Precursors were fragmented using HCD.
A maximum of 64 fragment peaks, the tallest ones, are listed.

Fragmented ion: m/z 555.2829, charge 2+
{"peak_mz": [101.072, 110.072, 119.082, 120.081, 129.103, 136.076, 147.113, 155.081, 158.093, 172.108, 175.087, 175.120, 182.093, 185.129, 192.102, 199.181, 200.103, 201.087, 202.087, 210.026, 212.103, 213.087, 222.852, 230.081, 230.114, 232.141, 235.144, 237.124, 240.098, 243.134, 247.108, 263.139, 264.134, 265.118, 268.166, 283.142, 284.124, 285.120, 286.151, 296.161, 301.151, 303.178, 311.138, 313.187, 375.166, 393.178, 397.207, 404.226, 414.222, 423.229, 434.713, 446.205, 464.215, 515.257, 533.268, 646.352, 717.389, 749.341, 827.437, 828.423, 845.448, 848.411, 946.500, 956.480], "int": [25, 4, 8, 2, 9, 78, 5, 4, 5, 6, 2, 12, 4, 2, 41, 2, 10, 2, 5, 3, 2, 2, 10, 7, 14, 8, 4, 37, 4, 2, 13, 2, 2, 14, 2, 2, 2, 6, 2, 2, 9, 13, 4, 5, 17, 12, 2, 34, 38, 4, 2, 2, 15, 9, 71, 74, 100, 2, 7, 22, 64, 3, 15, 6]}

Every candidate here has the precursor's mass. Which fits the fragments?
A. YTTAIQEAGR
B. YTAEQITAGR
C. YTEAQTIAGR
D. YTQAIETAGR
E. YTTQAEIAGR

D

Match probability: 0.99
Ions assigned: imm. Q 101.072, imm. Y 136.076, y1-NH3 158.093, internal-QA-CO 172.108, y1 175.120, internal-AI 185.129, internal-QA 200.103, internal-TQ-H2O 212.103, internal-TQ 230.114, y2 232.141, a2 237.124, internal-IE 243.134, b2-H2O 247.108, b2 265.118, internal-TQA-H2O 283.142, y3-NH3 286.151, internal-TQA 301.151, y3 303.178, internal-QAI 313.187, b3-H2O 375.166, b3 393.178, y4 404.226, y8-H2O(2+) 414.222, y8(2+) 423.229, b4-H2O 446.205, b4 464.215, y5-H2O 515.257, y5 533.268, y6 646.352, y7 717.389, y8-H2O 827.437, y8-NH3 828.423, y8 845.448, y9 946.500